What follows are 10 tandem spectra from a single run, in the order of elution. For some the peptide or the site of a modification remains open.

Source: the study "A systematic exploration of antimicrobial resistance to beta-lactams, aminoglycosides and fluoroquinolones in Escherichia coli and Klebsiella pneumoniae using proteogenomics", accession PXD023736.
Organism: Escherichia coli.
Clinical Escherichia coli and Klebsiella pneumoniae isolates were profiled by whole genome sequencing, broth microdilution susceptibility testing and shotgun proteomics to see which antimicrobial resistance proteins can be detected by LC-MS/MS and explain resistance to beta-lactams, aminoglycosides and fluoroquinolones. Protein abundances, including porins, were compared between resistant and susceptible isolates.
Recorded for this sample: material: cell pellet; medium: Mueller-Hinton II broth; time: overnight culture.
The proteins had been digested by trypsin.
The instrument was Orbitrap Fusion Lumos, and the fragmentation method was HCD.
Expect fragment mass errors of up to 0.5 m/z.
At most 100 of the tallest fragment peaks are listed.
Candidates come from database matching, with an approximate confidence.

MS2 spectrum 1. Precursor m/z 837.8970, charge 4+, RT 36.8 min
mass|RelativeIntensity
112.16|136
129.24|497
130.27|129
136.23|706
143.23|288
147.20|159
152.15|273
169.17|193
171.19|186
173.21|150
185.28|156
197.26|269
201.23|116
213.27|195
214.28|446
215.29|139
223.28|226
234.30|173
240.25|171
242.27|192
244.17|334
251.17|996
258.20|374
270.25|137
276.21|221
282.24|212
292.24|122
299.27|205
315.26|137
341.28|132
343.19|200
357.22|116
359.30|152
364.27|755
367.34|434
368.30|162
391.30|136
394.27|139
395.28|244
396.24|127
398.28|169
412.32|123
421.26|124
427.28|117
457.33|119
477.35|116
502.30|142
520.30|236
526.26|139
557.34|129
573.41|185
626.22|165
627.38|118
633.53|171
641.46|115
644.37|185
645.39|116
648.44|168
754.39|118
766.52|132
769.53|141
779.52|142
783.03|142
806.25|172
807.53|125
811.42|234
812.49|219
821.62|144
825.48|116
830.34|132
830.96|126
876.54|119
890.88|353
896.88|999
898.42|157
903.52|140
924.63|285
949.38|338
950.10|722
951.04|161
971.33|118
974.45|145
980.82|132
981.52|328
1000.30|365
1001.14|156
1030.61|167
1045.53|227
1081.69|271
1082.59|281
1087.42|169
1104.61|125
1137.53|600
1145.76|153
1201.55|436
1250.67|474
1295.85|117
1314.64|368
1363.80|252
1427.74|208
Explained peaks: 147.20 is y1, 276.21 is y2, 391.30 is y3, 520.30 is y4, 648.44 is y5, 811.42 is y6, 1045.53 is y8, 779.52 is y12²⁺, 949.38 is y15²⁺, 633.53 is y15³⁺, 1000.30 is y16²⁺, 1081.69 is y17²⁺, 1145.76 is y18²⁺, 1295.85 is y21²⁺, 242.27 is b2, 299.27 is b3, 412.32 is b4, 129.24 is y1-H2O, 282.24 is b3-NH3, 394.27 is b4-H2O, 395.28 is b4-NH3, 557.34 is b5-H2O, 644.37 is b6-H2O, 214.28 is a2, 896.88 is b16²⁺ or y22³⁺, 974.45 is y7 or b17²⁺, 136.23 is immonium Y
Assignment: QIGIYSPN(deam)GQQYTPQDREQVAYYKEDEK
How sure: more likely than not
Next best: QIGIYSPNGQQYTPQ(deam)DREQVAYYKEDEK, less likely; QIGIYSPNGQQYTPQDREQVAYYKEDEK selected as M+1, less likely

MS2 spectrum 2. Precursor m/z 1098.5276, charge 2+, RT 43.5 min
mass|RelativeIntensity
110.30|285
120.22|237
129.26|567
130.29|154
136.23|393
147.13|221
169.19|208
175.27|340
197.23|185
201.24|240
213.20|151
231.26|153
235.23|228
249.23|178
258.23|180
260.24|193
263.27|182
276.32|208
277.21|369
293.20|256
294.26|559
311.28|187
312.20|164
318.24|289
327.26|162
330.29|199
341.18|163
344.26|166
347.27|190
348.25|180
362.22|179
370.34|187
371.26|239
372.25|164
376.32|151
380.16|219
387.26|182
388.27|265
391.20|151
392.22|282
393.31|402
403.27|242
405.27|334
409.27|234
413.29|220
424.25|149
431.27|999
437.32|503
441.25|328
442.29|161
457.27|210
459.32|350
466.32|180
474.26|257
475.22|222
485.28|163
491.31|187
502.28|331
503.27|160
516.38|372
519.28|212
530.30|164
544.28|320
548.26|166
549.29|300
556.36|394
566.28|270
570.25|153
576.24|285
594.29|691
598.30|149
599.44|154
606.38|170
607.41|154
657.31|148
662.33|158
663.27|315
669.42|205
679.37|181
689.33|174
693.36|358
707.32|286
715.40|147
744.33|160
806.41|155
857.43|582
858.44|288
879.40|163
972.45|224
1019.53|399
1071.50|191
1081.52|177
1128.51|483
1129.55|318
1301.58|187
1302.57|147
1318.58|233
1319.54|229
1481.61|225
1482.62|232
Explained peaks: 175.27 is y1, 441.25 is y3, 570.25 is y4, 657.31 is y5, 744.33 is y6, 857.43 is y7, 972.45 is y8, 1071.50 is y9, 1128.51 is y10, 1318.58 is y11, 1481.61 is y12, 276.32 is b2, 405.27 is b3, 519.28 is b4, 715.40 is b6, 424.25 is y3-NH3, 1301.58 is y11-NH3, 258.23 is b2-H2O, 387.26 is b3-H2O, 388.27 is b3-NH3, 502.28 is b4-NH3, 598.30 is b5-H2O, 491.31 is a4, 120.22 is immonium F, 136.23 is immonium Y, 858.44 is y7 13C, 1129.55 is y10 13C, 1302.57 is y11-NH3 13C, 1319.54 is y11 13C, 1482.62 is y12 13C
Assignment: KFENPVYW(kyn)GVDLSSEHER
How sure: highly likely
Next best: none in contention
Cleavages seen: 14 of 17

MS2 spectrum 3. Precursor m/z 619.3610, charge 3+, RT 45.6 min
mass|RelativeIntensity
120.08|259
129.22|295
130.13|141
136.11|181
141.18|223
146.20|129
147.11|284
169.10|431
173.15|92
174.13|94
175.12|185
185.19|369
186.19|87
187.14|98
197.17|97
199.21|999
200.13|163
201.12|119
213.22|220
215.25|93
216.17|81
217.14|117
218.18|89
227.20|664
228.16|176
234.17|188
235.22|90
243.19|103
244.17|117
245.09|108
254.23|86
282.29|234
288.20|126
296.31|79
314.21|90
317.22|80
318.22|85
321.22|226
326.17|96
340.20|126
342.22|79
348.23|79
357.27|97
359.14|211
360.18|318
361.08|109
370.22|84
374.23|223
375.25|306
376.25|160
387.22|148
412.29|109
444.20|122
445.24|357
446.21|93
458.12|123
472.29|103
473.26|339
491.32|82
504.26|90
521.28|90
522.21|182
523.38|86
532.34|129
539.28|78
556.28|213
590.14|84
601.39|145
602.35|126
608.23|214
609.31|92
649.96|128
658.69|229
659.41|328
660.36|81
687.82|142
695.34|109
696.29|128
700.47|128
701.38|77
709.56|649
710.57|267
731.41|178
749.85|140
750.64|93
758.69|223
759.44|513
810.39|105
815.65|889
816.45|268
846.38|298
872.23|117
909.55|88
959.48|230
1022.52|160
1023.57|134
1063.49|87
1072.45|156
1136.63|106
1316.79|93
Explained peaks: 147.11 is y1, 234.17 is y2, 321.22 is y3, 608.23 is y5, 695.34 is y6, 348.23 is y6²⁺, 909.55 is y8, 1063.49 is y10, 532.34 is y10²⁺, 1316.79 is y12, 709.56 is y13²⁺, 473.26 is y13³⁺, 815.65 is y15²⁺, 872.23 is y16²⁺, 227.20 is b2, 340.20 is b3, 217.14 is y2-NH3, 199.21 is a2, 609.31 is y5 13C
Assignment: LLLVTPRPGTISPW(kyn)SSK
How sure: highly likely
Next best: none in contention
Cleavages seen: 12 of 16

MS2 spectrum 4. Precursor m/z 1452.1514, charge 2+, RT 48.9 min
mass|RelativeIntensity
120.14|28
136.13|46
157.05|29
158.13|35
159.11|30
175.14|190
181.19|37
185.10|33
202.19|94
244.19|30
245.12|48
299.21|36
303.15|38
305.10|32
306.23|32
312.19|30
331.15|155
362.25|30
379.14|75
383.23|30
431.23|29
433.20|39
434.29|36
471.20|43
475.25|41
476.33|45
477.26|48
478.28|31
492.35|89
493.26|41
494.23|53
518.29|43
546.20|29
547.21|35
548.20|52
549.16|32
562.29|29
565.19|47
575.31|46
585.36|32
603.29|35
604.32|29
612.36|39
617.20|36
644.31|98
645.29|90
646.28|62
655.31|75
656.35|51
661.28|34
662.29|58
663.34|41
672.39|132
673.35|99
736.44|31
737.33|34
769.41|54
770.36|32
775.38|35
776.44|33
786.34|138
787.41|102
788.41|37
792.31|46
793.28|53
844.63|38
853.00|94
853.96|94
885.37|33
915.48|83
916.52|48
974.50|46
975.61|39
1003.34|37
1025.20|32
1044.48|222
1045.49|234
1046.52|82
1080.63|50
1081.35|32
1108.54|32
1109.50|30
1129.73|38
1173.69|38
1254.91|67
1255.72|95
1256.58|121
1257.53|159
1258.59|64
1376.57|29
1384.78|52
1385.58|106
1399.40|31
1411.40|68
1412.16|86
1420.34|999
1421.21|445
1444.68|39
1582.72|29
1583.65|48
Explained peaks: 175.14 is y1, 379.14 is y3, 492.35 is y4, 736.44 is y6, 1108.54 is y9, 202.19 is b2, 331.15 is b3, 494.23 is b4, 565.19 is b5, 793.28 is b7, 1583.65 is b14, 158.13 is y1-NH3, 305.10 is y2-NH3, 362.25 is y3-NH3, 475.25 is y4-NH3, 185.10 is b2-NH3, 476.33 is b4-H2O, 477.26 is b4-NH3, 547.21 is b5-H2O, 548.20 is b5-NH3, 662.29 is b6-H2O, 775.38 is b7-H2O, 303.15 is a3, 120.14 is immonium F, 136.13 is immonium Y
Assignment: SNEYAN(deam)LVGGERYEPDEENPM(ox)LGFR
How sure: more likely than not
Next best: SNEYANLVGGERYEPDEENPM(ox)LGFR selected as M+1, less likely

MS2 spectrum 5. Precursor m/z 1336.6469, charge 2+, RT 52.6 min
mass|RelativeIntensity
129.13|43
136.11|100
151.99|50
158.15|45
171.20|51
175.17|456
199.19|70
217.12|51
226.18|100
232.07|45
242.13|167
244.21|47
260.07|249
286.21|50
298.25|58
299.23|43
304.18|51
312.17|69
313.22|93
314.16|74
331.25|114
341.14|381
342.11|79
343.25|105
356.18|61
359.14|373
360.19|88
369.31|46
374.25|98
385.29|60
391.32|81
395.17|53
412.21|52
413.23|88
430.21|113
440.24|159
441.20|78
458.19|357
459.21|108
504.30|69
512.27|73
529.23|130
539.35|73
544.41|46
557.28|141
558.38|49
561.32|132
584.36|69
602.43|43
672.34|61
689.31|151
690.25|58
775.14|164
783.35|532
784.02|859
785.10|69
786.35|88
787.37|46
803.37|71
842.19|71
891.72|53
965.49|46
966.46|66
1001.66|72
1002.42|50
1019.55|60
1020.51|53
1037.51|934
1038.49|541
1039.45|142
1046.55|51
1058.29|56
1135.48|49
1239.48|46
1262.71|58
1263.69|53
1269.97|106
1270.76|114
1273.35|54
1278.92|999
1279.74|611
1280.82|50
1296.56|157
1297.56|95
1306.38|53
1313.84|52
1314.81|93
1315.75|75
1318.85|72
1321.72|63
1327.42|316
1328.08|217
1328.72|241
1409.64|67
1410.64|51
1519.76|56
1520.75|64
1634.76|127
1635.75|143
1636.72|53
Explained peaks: 175.17 is y1, 304.18 is y2, 391.32 is y3, 504.30 is y4, 561.32 is y5, 689.31 is y6, 803.37 is y7, 966.46 is y8, 1037.51 is y9, 1239.48 is y11, 1296.56 is y12, 1409.64 is y13, 783.35 is y14²⁺, 1278.92 is y24²⁺, 260.07 is b3, 359.14 is b4, 458.19 is b5, 557.28 is b6, 1262.71 is b12, 1519.76 is b15, 1634.76 is b16, 158.15 is y1-NH3, 286.21 is y2-H2O, 374.25 is y3-NH3, 672.34 is y6-NH3, 786.35 is y7-NH3, 1019.55 is y9-H2O, 1135.48 is y10-NH3, 242.13 is b3-H2O, 341.14 is b4-H2O, 440.24 is b5-H2O, 539.35 is b6-H2O, 232.07 is a3, 331.25 is a4, 430.21 is a5, 529.23 is a6, 1327.42 is parent-H2O²⁺, 1328.08 is parent-NH3²⁺, 136.11 is immonium Y, 360.19 is b4 13C, 459.21 is b5 13C, 558.38 is b6 13C, 690.25 is y6 13C, 787.37 is y7-NH3 13C, 1038.49 is y9 13C, 1263.69 is b12 13C, 1297.56 is y12 13C, 1410.64 is y13 13C, 1520.75 is b15 13C, 1635.75 is b16 13C
Assignment: DGSVVVLGYTDRIGSDAYNQGLSER selected as M+1
How sure: highly likely
Next best: none in contention
Cleavages seen: 19 of 24

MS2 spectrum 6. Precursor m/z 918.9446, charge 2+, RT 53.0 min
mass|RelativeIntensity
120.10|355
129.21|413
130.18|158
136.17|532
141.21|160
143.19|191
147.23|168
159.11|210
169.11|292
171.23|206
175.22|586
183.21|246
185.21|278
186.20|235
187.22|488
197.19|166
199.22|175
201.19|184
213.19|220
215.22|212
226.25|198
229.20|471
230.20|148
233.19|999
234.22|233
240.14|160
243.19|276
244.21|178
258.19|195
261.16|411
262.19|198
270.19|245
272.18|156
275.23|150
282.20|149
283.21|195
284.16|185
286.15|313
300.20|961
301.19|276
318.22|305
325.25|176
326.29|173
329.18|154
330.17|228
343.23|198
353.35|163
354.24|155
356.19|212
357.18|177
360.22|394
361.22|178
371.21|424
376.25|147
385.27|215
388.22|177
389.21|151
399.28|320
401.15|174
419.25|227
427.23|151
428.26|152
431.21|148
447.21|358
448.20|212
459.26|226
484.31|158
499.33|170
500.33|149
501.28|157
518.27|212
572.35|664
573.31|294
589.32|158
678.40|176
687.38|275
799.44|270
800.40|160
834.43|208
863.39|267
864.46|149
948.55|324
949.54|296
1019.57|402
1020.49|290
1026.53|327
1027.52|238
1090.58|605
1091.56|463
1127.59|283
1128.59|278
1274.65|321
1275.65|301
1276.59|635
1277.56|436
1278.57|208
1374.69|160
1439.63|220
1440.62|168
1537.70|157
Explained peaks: 175.22 is y1, 360.22 is y3, 459.26 is y4, 572.35 is y5, 687.38 is y6, 834.43 is y7, 949.54 is y8, 1020.49 is y9, 1091.56 is y10, 1537.70 is y14, 187.22 is b2, 300.20 is b3, 286.15 is y2-NH3, 343.23 is y3-NH3, 169.11 is b2-H2O, 282.20 is b3-H2O, 799.44 is b8-H2O, 159.11 is a2, 272.18 is a3, 589.32 is a6, 120.10 is immonium F, 136.17 is immonium Y, 573.31 is y5 13C, 800.40 is b8-H2O 13C
Assignment: GELPYGEAAN(deam)FDLVGQR
How sure: about even
Next best: GELPYGEAANFDLVGQR selected as M+1, less likely

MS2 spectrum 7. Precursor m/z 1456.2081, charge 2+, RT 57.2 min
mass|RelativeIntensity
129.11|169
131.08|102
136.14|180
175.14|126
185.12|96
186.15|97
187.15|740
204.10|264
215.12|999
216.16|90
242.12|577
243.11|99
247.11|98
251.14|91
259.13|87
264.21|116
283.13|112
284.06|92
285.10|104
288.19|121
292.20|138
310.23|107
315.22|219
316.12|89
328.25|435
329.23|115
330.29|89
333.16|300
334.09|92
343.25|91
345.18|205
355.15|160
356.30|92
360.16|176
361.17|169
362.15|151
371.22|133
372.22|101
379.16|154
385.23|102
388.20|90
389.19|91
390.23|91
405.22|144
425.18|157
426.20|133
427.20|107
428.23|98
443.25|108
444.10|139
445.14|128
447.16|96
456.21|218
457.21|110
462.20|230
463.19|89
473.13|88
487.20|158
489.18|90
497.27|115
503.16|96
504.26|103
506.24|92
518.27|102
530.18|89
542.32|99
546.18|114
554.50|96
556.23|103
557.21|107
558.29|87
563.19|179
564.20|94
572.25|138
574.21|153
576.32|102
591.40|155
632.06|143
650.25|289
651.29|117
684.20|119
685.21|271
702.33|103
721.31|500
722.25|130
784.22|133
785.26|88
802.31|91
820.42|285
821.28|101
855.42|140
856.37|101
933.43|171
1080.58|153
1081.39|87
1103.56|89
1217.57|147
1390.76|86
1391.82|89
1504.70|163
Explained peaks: 204.10 is y2, 333.16 is y3, 462.20 is y4, 563.19 is y5, 650.25 is y6, 721.31 is y7, 820.42 is y8, 933.43 is y9, 1080.58 is y10, 1217.57 is y11, 1103.56 is y20²⁺, 215.12 is b2, 328.25 is b3, 456.21 is b4, 129.11 is y1-H2O, 546.18 is y5-NH3, 310.23 is b3-H2O, 187.15 is a2, 591.40 is a5, 1504.70 is y13 or b14, 136.14 is immonium Y, 463.19 is y4 13C, 651.29 is y6 13C, 722.25 is y7 13C, 821.28 is y8 13C, 1081.39 is y10 13C
Assignment: TLLQYSPSSTNSQPW(kyn)HFIVASTEEGK
How sure: highly likely
Next best: none in contention
Cleavages seen: 14 of 25

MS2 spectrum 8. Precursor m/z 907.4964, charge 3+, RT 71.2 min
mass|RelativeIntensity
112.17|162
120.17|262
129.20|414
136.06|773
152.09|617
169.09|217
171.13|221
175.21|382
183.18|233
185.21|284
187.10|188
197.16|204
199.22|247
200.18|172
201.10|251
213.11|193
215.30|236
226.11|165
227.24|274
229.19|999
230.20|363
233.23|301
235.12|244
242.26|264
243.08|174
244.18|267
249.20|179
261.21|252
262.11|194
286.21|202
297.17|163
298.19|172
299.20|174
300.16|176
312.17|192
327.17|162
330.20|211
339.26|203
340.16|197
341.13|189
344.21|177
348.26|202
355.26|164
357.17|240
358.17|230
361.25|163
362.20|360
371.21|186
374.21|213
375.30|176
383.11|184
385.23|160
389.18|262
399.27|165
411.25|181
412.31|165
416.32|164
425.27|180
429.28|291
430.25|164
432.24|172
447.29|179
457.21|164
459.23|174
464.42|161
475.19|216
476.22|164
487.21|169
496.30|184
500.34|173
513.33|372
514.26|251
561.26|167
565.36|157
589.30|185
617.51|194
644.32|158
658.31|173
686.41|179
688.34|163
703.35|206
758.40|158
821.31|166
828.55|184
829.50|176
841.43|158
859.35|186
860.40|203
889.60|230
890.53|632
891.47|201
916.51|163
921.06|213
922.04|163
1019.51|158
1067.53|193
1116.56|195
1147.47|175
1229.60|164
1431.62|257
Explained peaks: 175.21 is y1, 416.32 is y4, 513.33 is y5, 703.35 is y6, 859.35 is y8, 1019.51 is y9, 1147.47 is y10, 1431.62 is y13, 215.30 is b2, 362.20 is b3, 475.19 is b4, 399.27 is y4-NH3, 496.30 is y5-NH3, 686.41 is y6-NH3, 1229.60 is y11-NH3, 197.16 is b2-H2O, 344.21 is b3-H2O, 457.21 is b4-H2O, 187.10 is a2, 841.43 is y15²⁺ or y8-H2O
Assignment: LTM(ox)LLLQLPHIGQVQC(cam)GVW(kyn)PAAVR
How sure: highly likely
Next best: none in contention
Cleavages seen: 11 of 23

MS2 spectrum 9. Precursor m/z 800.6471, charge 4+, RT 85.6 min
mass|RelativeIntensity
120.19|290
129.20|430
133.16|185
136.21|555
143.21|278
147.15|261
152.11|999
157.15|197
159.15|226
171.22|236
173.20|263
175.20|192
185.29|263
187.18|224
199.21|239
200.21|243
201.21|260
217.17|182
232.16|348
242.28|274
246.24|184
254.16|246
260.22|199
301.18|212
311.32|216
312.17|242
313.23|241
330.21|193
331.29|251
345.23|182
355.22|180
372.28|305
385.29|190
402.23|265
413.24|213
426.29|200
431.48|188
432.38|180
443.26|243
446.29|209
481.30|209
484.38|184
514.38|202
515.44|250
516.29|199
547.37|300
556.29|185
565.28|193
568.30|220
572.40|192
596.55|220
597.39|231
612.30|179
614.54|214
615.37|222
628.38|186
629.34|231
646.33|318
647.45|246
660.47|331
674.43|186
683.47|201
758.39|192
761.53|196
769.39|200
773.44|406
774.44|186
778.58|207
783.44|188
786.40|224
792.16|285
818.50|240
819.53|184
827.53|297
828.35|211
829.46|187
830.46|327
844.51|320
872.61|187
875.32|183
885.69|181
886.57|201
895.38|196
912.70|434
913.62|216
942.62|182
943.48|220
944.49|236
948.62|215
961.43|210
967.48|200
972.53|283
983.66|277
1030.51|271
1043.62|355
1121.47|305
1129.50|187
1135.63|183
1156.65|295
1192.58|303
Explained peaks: 147.15 is y1, 260.22 is y2, 331.29 is y3, 402.23 is y4, 773.44 is y8, 830.46 is y9, 967.48 is y10, 484.38 is y10²⁺, 1135.63 is y12, 1192.58 is y13, 827.53 is y17²⁺, 912.70 is y19²⁺, 983.66 is y21²⁺, 173.20 is b2, 646.33 is b8, 372.28 is b9²⁺, 961.43 is b11, 1121.47 is b12, 129.20 is y1-H2O, 385.29 is y4-NH3, 943.48 is b11-H2O, 628.38 is y6-NH3 or b8-H2O, 120.19 is immonium F, 774.44 is y8 13C
Assignment: TAGSSGANPFAC(cam)IAAGIASLW(kyn)GPAHGGANEAALK
How sure: highly likely
Next best: none in contention
Cleavages seen: 17 of 33

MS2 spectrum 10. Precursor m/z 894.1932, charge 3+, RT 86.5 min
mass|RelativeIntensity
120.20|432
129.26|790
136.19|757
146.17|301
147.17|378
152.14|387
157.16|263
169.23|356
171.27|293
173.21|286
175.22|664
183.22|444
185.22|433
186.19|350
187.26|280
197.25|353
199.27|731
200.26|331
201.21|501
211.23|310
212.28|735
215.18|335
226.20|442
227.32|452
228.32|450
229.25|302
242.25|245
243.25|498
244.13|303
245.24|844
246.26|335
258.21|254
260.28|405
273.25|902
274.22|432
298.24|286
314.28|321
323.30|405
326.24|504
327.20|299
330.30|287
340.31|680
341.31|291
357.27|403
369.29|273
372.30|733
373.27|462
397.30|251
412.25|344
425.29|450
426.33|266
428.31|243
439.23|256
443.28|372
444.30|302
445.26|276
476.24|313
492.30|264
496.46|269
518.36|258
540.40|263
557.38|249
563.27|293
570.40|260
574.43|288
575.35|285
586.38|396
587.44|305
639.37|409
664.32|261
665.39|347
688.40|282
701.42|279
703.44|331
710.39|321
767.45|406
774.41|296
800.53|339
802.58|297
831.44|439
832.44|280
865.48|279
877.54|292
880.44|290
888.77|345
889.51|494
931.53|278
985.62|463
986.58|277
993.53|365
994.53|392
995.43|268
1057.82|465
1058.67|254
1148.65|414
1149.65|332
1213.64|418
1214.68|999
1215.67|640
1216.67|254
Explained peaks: 147.17 is y1, 260.28 is y2, 586.38 is y6, 701.42 is y7, 800.53 is y8, 985.62 is y10, 1148.65 is y11, 688.40 is y13²⁺, 1057.82 is y20²⁺, 227.32 is b2, 439.23 is b4, 664.32 is b6, 496.46 is b9²⁺, 710.39 is b13²⁺, 767.45 is b14²⁺, 242.25 is y2-H2O, 199.27 is a2, 136.19 is immonium Y, 986.58 is y10 13C, 1149.65 is y11 13C
Assignment: LLPN(deam)KPVEVIDSLLYGKVDGLGVLK
How sure: highly likely
Next best: none in contention
Cleavages seen: 14 of 24